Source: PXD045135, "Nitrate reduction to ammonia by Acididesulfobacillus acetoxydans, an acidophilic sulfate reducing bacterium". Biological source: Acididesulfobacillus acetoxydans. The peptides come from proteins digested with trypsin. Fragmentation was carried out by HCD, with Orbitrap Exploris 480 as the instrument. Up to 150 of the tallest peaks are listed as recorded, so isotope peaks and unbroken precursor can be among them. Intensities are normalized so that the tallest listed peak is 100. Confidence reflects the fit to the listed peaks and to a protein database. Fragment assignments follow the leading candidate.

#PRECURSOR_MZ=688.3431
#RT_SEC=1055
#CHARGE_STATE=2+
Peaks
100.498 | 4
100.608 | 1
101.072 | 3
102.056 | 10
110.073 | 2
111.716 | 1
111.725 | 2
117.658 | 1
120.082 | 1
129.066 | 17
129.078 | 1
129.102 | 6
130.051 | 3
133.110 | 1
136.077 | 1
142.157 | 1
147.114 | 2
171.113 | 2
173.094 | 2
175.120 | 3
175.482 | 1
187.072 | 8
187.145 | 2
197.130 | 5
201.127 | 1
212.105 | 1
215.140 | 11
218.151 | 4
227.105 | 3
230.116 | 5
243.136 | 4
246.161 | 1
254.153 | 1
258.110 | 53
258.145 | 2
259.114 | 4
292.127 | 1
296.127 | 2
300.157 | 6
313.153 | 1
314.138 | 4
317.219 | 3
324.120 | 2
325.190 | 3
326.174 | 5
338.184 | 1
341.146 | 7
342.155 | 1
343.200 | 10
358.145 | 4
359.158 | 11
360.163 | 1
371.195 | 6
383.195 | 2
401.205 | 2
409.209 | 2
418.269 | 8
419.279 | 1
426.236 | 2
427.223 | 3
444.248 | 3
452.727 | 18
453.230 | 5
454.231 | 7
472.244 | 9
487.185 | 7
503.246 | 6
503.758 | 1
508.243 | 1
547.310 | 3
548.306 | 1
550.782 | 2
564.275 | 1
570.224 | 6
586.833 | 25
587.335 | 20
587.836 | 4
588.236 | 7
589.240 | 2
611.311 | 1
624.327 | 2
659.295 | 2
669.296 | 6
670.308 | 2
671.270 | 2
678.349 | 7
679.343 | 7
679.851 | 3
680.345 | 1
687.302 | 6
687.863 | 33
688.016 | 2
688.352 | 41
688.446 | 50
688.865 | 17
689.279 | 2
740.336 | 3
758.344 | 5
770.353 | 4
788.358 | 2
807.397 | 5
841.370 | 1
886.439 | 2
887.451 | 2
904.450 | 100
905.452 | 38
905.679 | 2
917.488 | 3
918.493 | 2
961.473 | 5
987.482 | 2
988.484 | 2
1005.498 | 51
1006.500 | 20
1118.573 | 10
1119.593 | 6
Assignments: y8 904.450; b3 258.110; y9 1005.498; y8 iso1 905.452; y9 iso1 1006.500; y8^2+ 452.727; b2 129.066; int IT 215.140; Imm-E 102.056; y10 1118.573; a4 343.200; b5 472.244; y4 418.269; int GE 187.072; y6 678.349; int PEMET 588.236; p-H2O^2+ 679.343; int PEME 487.185; b5-H2O 454.231; int GEI 300.157; b4 371.195; int PEMETV 687.302; y1-H2O 129.102; y9^2+ 503.246; y8^2+ iso1 453.230; y7 807.397; a3 230.116; int IT-H2O 197.130; int EI 243.136; y2 218.151; b3 iso1 259.114; int PEM 358.145; y5 547.310; a2 101.072; a5 444.248; y3 317.219; int PE 227.105; y8-H2O 886.439; int GEIT 401.205; y1 147.114; y9-H2O 987.482; int IT-CO 187.145; y9-H2O iso1 988.484; int VA 171.113; int PEMET iso1 589.240; y2-NH3 201.127
Peptide call: AGEITPEMETVAK
How sure: firm
Modifications: none
Formula: C58H98N14O22S
Precursor error: +1.1 ppm
Intensity explained: 59%
Bond coverage: 11 of 12
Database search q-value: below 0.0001
Source protein: Phosphomethylpyrimidine synthase (DEACI_0775, A0A8S0Y1Z0)
Location: 12-24
Order taken from the database: A1-G2